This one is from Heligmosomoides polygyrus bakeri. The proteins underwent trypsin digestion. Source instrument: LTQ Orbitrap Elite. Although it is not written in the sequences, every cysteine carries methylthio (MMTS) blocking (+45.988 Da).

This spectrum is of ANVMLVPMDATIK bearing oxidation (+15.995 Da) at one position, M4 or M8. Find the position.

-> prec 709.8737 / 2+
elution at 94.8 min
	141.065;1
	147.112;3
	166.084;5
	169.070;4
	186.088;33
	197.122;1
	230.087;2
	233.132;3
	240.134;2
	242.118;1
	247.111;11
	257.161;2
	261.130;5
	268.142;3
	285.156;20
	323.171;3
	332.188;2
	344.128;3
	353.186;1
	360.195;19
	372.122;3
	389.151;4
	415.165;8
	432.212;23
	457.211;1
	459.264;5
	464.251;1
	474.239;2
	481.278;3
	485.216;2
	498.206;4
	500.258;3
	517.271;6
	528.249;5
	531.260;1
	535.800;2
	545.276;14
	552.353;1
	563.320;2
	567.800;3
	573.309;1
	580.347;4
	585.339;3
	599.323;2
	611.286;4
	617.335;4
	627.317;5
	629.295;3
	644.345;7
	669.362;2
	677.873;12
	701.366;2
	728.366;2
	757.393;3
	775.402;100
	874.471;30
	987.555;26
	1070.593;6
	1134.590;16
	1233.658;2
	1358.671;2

The signal assigned to y7 at 775.402, y8 at 874.471 and y9 at 987.555 is compatible with M4 and not with M8. The position is M4, as in ANVM[Oxidation]LVPMDATIK.

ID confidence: 98%
Assignments:
147.112	y1
186.088	b2
247.111	int(VM[Oxidation])
257.161	a3
285.156	b3
344.128	int(PMD)
360.195	int(VM[Oxidation]L)
415.165	b4-NH3
459.264	int(VM[Oxidation]LV)
474.239	int(NVM[Oxidation]L)
481.278	b5-CH4SO
528.249	b5-NH3
535.800	y10-CH4SO++
545.276	b5
567.800	y10++
580.347	b6-CH4SO
617.335	y11++
627.317	b6-NH3
629.295	int(PMDATI)
644.345	b6
677.873	precursor-CH4SO++
701.366	precursor-NH3++
757.393	y7-H2O
775.402	y7
874.471	y8
987.555	y9
1070.593	y10-CH4SO
1134.590	y10
1233.658	y11